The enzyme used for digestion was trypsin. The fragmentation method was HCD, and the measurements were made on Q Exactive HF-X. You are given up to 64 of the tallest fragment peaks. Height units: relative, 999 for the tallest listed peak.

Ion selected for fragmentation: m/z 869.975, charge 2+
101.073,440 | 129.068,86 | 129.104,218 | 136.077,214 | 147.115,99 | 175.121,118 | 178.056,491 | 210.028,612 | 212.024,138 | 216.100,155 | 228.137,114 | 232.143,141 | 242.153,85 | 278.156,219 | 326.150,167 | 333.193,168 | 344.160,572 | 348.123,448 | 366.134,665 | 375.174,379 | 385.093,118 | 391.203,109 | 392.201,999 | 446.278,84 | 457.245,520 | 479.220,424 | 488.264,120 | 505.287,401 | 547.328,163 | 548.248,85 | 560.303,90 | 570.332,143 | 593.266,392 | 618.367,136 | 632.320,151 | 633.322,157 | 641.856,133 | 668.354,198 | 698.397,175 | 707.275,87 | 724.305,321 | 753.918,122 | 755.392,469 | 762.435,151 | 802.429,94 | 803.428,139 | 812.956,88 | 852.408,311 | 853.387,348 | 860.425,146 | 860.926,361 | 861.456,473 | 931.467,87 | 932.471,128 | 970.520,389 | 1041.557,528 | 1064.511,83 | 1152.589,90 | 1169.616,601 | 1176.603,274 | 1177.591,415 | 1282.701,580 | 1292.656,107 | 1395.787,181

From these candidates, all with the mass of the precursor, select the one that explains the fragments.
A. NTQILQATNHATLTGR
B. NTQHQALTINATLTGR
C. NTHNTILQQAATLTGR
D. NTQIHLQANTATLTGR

Option A: NTQILQATNHATLTGR. Ion types: b and y; matched: 18 for A, 11 for B, 8 for C and 14 for D.

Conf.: firm, 99%
What each peak is: 101.073 is Imm-Q, 175.121 is y1, 216.100 is b2, 232.143 is y2, 326.150 is b3-H2O, 333.193 is y3, 344.160 is b3, 446.278 is y4, 457.245 is b4, 547.328 is y5, 570.332 is b5, 618.367 is y6, 641.856 is y12^2, 698.397 is b6, 753.918 is y14-NH3^2, 762.435 is y14^2, 812.956 is y15^2, 861.456 is precursor-NH3^2, 970.520 is y9, 1041.557 is y10, 1152.589 is y11-NH3, 1169.616 is y11, 1282.701 is y12, 1395.787 is y13